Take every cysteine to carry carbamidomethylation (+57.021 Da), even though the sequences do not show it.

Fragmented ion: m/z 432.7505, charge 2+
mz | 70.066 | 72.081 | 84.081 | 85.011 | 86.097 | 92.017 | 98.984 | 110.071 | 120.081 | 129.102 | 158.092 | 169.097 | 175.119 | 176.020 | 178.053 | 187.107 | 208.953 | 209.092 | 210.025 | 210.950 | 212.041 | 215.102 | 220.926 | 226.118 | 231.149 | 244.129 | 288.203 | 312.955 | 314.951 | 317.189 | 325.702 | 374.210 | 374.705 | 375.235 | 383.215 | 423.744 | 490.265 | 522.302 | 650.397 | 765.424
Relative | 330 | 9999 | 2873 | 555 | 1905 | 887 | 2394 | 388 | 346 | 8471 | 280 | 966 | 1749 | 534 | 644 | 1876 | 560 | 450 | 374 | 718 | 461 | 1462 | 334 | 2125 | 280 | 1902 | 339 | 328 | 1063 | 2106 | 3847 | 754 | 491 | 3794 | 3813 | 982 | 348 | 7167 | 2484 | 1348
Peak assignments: y1 +R (175.119); y2 +I (288.203); y3 +S (375.235); y4 +F (522.302); y5 +K (650.397); y5++ (325.702); y6 +D (765.424); y6++ (383.215); b2 +VD (215.102); b4 +KF (490.265); y1-NH3 (158.092); y5-NH3++ (317.189); y6-H2O++ (374.210); y6-NH3++ (374.705); a2 (187.107); prec-H2O++ (423.744); DK internal (244.129); immonium V (72.081); immonium K-NH3 (84.081); immonium L/I (86.097); immonium F (120.081)
Top candidate: VDKFSIR (99%)
Mods: none
Molecular formula: C39H65N11O11
Mass error: -0.1 ppm
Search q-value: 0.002
Observed mass: 863.486 Da
Residues whose order the peaks leave open: none

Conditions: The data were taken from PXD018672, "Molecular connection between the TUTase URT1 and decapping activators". The sample under study is from Arabidopsis thaliana. The protease used was trypsin.